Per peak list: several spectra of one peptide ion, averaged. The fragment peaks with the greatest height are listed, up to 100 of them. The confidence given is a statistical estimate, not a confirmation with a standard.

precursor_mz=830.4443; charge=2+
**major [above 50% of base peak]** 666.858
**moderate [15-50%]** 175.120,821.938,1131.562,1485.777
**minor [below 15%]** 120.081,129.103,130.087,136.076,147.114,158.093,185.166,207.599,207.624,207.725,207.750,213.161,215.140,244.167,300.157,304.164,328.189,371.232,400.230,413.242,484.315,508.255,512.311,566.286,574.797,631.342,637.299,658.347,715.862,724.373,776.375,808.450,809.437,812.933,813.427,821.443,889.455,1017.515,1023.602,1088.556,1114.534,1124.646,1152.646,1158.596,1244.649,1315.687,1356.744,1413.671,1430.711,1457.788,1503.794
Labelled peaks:
* 120.08 = imm F
* 158.09 = y1-NH3
* 175.12 = y1
* 185.17 = a2
* 213.16 = b2
* 300.16 = DAI internal
* 304.16 = y2
* 328.19 = b3
* 484.32 = a5
* 508.26 = y4
* 512.31 = b5
* 566.29 = y9-NH3++
* 574.80 = y9++
* 631.34 = y10++
* 637.30 = y5
* 658.35 = y11-NH3++
* 666.86 = y11++
* 715.86 = y12-NH3++
* 724.37 = y12++
* 776.38 = y6-NH3
* 821.44 = parent-H2O++
* 821.94 = parent-NH3++
* 889.46 = y7-NH3
* 1017.52 = y8-NH3
* 1023.60 = b9
* 1124.65 = a10
* 1131.56 = y9-NH3
* 1152.65 = b10
* 1244.65 = y10-NH3
* 1315.69 = y11-NH3
* 1356.74 = b12
* 1430.71 = y12-NH3
* 1457.79 = a13
* 1485.78 = b13
Possible identities:
#1 LVDAINQLREGFER (confidence 0.99)
PTMs: none
Intensity explained: 77%
Backbone bonds with an ion: 8 of 13
Protein's organism: Escherichia coli
Order taken from the database: L1-V2, N6-R9, G11-F12

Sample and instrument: The sample comes from Escherichia coli. Ion dissociation was performed by HCD.